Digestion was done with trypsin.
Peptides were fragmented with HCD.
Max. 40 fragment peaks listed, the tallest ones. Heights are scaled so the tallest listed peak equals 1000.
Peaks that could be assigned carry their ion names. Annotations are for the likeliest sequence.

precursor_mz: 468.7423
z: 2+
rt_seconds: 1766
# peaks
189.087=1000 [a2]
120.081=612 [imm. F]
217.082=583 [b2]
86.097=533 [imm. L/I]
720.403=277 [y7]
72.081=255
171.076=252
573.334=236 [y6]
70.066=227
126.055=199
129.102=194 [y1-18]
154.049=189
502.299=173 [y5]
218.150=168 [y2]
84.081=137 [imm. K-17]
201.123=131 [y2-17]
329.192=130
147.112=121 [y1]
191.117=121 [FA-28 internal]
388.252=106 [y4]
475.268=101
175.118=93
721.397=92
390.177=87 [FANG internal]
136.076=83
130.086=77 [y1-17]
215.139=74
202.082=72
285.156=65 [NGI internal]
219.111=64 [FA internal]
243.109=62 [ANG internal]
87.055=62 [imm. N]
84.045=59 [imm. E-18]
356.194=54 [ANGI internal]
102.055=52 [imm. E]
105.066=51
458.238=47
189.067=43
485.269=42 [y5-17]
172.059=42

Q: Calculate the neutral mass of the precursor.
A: M = (m/z − 1.00728) × 2 = 935.470 Da.

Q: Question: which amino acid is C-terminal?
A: Lysine (K)

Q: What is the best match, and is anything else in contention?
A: SEFANGIAK
Match confidence: 0.99

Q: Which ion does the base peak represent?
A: That's a2 at m/z 189.087, in other words the first 2 residues (SE), charge 1+, minus CO.

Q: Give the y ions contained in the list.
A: y1, y2, y4, y5, y6 and y7.